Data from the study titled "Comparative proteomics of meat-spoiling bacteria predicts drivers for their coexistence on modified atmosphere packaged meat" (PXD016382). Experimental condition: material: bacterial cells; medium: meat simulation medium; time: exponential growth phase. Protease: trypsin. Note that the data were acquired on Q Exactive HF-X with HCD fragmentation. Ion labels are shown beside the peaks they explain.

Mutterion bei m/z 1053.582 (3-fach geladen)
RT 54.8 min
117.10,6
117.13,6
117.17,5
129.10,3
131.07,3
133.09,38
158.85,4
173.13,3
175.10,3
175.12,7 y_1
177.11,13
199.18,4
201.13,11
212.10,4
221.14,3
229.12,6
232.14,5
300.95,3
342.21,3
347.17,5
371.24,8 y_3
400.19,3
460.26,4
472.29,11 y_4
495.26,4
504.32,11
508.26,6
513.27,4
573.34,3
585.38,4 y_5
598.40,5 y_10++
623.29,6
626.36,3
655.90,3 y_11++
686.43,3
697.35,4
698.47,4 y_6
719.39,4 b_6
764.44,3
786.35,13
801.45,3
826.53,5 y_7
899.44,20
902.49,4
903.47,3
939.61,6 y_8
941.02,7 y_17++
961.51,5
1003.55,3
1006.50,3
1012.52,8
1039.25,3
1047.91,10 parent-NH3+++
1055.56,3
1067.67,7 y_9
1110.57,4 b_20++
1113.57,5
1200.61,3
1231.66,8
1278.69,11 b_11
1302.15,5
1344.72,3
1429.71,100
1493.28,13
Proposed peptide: FTSNLRPFTLTPAGETDDKQLQLITPVR (prob. 90%)
PTMs: none | Monoisotopic mass: 3157.6772 Da | Intensity explained: 20% | Bond coverage: 12 of 27 | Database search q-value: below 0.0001 | Observed mass: 3157.724 Da